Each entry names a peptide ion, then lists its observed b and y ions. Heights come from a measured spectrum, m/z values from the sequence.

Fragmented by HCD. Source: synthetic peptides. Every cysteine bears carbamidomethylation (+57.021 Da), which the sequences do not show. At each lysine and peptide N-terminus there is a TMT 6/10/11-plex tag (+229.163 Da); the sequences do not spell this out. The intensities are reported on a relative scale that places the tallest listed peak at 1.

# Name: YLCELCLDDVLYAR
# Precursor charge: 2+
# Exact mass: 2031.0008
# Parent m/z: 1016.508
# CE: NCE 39
      Mass   Relative Annotation
================================
   175.119      0.530         y1
   246.156      0.110         y2
   393.234      0.760         b1
   409.219      0.130         y3
   506.318      0.330         b2
   522.303      0.110         y4
   621.372      1.000         y5
   666.348      0.240         b3
   736.399      0.700         y6
   795.391      0.490         b4
   851.426      0.100         y7
   908.475      0.320         b5
   964.510      0.070         y8
  1068.506      0.180         b6
  1124.541      0.120         y9
  1237.625      0.170        y10
  1296.617      0.130         b8
  1366.667      0.050        y11
  1411.644      0.250         b9
  1510.712      0.060        b10
  1526.698      0.110        y12
  1639.782      0.110        y13
  1857.896      0.030        b13
END

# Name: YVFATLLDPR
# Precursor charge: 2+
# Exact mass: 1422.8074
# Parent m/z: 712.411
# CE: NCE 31
      Mass   Relative Annotation
================================
   175.119      0.040         y1
   272.172      1.000         y2
   393.234      0.040         b1
   492.302      0.050         b2
   639.370      0.040         b3
   710.407      0.050         b4
   811.455      0.050         b5
   924.539      0.040         b6
  1037.623      0.030         b7
  1152.650      0.530         b8
END

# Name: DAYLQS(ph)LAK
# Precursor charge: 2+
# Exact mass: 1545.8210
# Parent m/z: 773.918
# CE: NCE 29
      Mass   Relative Annotation
================================
   345.197      0.600         b1
   376.276      1.000         y1
   416.234      0.500         b2
   447.313      0.400         y2
   560.397      0.380         y3
   579.298      0.660         b3
   692.382      0.460         b4
   727.395      0.100         y4
   820.440      0.300         b5
  1171.560      0.070         b8
  1202.638      0.080         y8
END

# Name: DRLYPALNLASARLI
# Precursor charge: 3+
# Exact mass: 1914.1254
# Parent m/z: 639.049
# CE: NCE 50
      Mass   Relative Annotation
================================
   132.102      0.053         y1
   245.186      0.128         y2
   251.153      1.000       b2^2
   307.695      0.149       b3^2
   345.197      0.394         b1
   389.226      0.287       b4^2
   401.287      0.064         y3
   437.753      0.532       b5^2
   472.324      0.138         y4
   473.271      0.617       b6^2
   501.298      0.266         b2
   529.813      0.372       b7^2
   559.356      0.277         y5
   586.835      0.830       b8^2
   614.382      0.074         b3
   630.393      0.500         y6
   643.377      0.096       b9^2
   678.896      0.043      b10^2
   743.477      0.128         y7
   777.446      0.128         b4
   857.520      0.223         y8
   874.498      0.064         b5
   945.536      0.202         b6
   970.604      0.053         y9
  1041.641      0.064        y10
  1058.620      0.074         b7
  1138.694      0.064        y11
  1172.662      0.096         b8
END

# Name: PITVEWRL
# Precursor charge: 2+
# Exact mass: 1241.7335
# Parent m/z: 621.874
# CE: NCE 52
      Mass   Relative Annotation
================================
   132.102      0.080         y1
   288.203      0.180         y2
   327.223      0.100         b1
   440.307      0.630         b2
   474.282      0.230         y3
   541.355      1.000         b3
   640.423      0.220         b4
   769.466      0.120         b5
   803.441      0.120         y6
END

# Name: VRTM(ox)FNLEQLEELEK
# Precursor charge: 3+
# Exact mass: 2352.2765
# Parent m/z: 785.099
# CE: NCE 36
      Mass   Relative Annotation
================================
   243.174      0.037       b2^2
   293.697      0.024       b3^2
   309.705      0.024       y3^2
   329.239      0.073         b1
   367.215      0.024       b4^2
   376.276      0.915         y1
   485.340      0.024         b2
   497.771      0.219       b6^2
   505.318      1.000         y2
   554.313      0.146       b7^2
   618.402      0.841         y3
   618.834      0.549       b8^2
   682.863      0.805       b9^2
   733.423      0.024         b4
   739.405      0.219      b10^2
   747.445      0.854         y4
   803.927      0.256      b11^2
   868.448      0.183      b12^2
   876.488      0.963         y5
   880.491      0.012         b5
   924.990      0.037      b13^2
   989.572      0.500         y6
   994.534      0.061         b6
  1107.618      0.037         b7
  1117.630      0.195         y7
  1236.661      0.146         b8
  1246.673      0.085         y8
  1359.757      0.024         y9
  1364.719      0.061         b9
  1477.803      0.012        b10
  1735.889      0.012        b12
END

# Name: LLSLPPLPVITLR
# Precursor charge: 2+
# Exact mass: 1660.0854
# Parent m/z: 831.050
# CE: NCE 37
      Mass   Relative Annotation
================================
   175.119      0.140         y1
   288.203      0.020         y2
   343.254      0.480         b1
   389.251      0.030         y3
   456.338      0.340         b2
   502.335      0.020         y4
   503.326      0.060       y9^2
   543.370      0.760         b3
   656.454      0.530         b4
   698.456      0.090         y6
   753.507      0.030         b5
   811.540      0.010         y7
   908.593      0.120         y8
   963.644      0.120         b7
  1005.646      1.000         y9
  1118.730      0.100        y10
  1159.765      0.020         b9
  1205.762      0.220        y11
  1318.846      0.200        y12
END

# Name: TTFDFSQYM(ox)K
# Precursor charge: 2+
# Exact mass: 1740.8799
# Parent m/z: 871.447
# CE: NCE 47
      Mass   Relative Annotation
================================
   331.218      0.550         b1
   376.276      0.310         y1
   432.266      0.380         b2
   579.334      0.160         b3
   694.361      1.000         b4
   814.433      0.030         y4
   841.429      0.130         b5
   901.465      0.020         y5
   928.461      0.100         b6
  1056.520      0.040         b7
END

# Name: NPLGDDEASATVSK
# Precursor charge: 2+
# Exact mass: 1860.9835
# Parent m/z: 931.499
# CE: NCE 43
      Mass   Relative Annotation
================================
   344.213      1.000         b1
   376.276      0.250         y1
   441.266      0.230         b2
   463.308      0.420         y2
   554.350      0.130         b3
   562.376      0.150         y3
   611.371      0.060         b4
   663.424      0.150         y4
   726.398      0.110         b5
   734.461      0.090         y5
   821.493      0.110         y6
   841.425      0.150         b6
   892.530      0.070         y7
   970.468      0.090         b7
  1021.573      0.040         y8
  1041.505      0.040         b8
  1128.537      0.030         b9
  1136.600      0.040         y9
  1199.574      0.020        b10
  1300.622      0.020        b11
  1308.648      0.030        y11
  1518.785      0.020        y13
END

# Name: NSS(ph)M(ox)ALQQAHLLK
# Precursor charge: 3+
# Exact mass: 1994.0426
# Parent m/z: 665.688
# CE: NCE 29
      Mass   Relative Annotation
================================
   344.213      0.060         b1
   370.255      0.510       y4^2
   376.276      0.610         y1
   405.774      0.140       y5^2
   431.245      0.030         b2
   469.803      0.090       y6^2
   489.360      1.000         y2
   533.832      0.080       y7^2
   590.374      0.080       y8^2
   602.444      0.700         y3
   625.893      0.260       y9^2
   697.310      0.280      b10^2
   699.410      0.070      y10^2
   739.503      0.440         y4
   753.852      0.100      b11^2
   810.394      0.020      b12^2
   816.316      0.130         b5
   929.400      0.110         b6
   938.598      0.070         y6
  1057.459      0.060         b7
  1066.657      0.040         y7
  1185.517      0.030         b8
  1256.554      0.070         b9
END

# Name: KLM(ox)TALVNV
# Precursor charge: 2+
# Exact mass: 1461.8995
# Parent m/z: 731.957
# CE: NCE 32
      Mass   Relative Annotation
================================
   232.129      0.160         y2
   331.198      0.040         y3
   474.801      0.070       b4^2
   510.320      0.430       b5^2
   566.862      1.000       b6^2
   587.428      0.040         b1
   616.396      0.760       b7^2
   673.418      0.390       b8^2
   847.548      0.020         b3
   948.595      0.010         b4
  1019.632      0.030         b5
  1132.716      0.050         b6
  1231.785      0.040         b7
END